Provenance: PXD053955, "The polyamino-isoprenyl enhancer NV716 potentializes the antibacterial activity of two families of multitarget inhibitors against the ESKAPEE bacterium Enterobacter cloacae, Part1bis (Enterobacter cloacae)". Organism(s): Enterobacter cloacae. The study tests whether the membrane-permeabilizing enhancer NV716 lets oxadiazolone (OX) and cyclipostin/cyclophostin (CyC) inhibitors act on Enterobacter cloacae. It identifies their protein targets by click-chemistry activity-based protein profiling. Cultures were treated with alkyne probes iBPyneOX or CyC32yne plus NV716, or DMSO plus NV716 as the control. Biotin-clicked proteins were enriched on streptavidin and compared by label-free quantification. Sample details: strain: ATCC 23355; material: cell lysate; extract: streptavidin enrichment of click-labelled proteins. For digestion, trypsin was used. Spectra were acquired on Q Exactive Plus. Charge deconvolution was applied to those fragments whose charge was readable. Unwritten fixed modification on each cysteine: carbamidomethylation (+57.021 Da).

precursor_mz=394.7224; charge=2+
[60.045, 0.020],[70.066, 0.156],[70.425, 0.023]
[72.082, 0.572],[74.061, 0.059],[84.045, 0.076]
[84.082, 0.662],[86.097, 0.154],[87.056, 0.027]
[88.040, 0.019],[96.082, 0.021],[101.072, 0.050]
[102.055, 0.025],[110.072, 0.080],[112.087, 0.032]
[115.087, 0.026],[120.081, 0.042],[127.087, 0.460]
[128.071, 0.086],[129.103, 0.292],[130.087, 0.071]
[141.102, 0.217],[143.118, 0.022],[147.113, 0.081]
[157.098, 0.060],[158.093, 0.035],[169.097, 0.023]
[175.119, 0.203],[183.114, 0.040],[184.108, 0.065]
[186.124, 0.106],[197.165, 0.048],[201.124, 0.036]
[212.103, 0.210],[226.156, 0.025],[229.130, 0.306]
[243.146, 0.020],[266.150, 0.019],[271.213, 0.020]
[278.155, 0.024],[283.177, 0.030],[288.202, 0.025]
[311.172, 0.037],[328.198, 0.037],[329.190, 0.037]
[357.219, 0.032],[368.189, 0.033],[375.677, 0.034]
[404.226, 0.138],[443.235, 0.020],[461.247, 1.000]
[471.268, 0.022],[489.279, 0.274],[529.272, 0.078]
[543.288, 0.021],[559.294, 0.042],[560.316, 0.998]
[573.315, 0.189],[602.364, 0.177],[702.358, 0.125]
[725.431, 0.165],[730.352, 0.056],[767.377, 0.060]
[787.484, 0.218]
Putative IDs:
- GK[Carbamyl]VGGTAR - 75%
- [Carbamyl]-GKVGGTAR - 10%
Fragment annotation for the leading candidate:
* 72.08 = Imm-V
* 74.06 = Imm-T
* 112.09 = Imm-R-17
* 129.10 = internal VG-28
* 157.10 = internal VG
* 158.09 = y1-17
* 175.12 = y1
* 184.11 = b4-18^2
* 212.10 = b2-17
* 229.13 = b2
* 311.17 = b3-17
* 328.20 = b3
* 329.19 = y3-18
* 404.23 = y4
* 443.24 = y5-18
* 461.25 = y5
* 543.29 = b6
* 560.32 = y6